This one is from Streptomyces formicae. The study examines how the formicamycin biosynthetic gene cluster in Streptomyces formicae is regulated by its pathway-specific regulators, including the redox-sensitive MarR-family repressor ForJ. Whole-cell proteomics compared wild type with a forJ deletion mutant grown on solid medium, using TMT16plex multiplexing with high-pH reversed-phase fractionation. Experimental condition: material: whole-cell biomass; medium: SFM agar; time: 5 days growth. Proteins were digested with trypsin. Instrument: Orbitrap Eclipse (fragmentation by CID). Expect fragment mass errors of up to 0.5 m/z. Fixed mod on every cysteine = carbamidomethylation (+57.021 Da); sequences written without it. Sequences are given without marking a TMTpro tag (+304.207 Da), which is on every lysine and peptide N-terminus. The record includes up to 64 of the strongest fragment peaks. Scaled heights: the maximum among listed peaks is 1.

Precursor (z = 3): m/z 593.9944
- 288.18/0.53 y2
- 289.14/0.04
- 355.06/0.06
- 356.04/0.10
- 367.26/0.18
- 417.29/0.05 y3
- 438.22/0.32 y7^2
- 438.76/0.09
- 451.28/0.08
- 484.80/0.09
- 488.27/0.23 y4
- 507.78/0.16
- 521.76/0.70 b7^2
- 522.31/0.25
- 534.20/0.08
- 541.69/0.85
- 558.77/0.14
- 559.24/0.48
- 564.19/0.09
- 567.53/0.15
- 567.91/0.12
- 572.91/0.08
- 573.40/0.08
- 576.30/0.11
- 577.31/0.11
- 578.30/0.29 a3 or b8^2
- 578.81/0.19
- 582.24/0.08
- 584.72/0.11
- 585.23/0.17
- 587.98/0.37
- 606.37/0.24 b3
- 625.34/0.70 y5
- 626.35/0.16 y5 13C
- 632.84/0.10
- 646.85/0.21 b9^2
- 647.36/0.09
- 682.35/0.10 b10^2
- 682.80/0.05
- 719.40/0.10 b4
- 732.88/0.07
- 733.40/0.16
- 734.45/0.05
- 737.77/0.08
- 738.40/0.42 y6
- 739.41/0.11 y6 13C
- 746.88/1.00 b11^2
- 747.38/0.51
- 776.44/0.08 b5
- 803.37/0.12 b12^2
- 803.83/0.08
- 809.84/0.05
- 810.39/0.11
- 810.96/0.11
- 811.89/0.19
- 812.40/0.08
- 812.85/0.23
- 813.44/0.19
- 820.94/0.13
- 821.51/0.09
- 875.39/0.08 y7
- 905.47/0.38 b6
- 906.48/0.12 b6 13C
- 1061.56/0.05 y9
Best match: ATELGEHLHAELR (prob. 0.99)
PTMs: only the fixed ones | Calculated mass: 1778.9600 Da | Matched intensity: 48% | Bonds covered: 10 of 12 | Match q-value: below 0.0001